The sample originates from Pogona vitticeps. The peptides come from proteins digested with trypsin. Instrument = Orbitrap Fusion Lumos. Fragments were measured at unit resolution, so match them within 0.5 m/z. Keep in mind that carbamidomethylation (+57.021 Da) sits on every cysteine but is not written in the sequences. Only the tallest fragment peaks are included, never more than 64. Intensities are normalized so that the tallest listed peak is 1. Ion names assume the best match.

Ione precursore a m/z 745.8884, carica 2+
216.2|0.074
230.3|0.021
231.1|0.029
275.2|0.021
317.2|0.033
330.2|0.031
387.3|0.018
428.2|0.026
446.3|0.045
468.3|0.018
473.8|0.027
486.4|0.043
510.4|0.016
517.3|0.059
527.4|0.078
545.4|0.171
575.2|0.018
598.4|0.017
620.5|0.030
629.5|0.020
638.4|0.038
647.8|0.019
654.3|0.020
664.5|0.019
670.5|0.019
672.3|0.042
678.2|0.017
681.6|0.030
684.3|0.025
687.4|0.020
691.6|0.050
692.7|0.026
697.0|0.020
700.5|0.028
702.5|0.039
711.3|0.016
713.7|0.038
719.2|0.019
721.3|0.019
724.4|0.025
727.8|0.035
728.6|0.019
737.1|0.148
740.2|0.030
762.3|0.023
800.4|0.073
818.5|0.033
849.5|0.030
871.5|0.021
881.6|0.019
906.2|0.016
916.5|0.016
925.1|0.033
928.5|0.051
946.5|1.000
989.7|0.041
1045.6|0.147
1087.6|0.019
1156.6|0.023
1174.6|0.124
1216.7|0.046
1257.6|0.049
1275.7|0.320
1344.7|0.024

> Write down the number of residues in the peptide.
Length: 14 residues.

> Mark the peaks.
275.2	y2 +KK
620.5	y5 +SEE
849.5	y8 +SAA
946.5	y9 +P
473.8	y9^2+
1045.6	y10 +V
1174.6	y11 +E
1275.7	y12 +T
638.4	y12^2+
702.5	y13^2+ +K
216.2	b2 +SK
317.2	b3 +T
446.3	b4 +E
545.4	b5 +V
800.4	b8 +PSA
871.5	b9 +A
1087.6	b11 +SE
1216.7	b12 +E
1344.7	b13 +K
928.5	y9-H2O
1156.6	y11-H2O
1257.6	y12-H2O
428.2	b4-H2O
527.4	b5-H2O
517.3	a5
737.1	precursor-H2O^2+

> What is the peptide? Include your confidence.
  SKTEVPSAASEEKK (very strong, 99%)

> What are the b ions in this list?
b2, b3, b4, b5, b8, b9, b11, b12 and b13.

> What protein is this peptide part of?
MICOS complex subunit MIC60 (IMMT, A0A6J0TVT4), residues 129 to 142.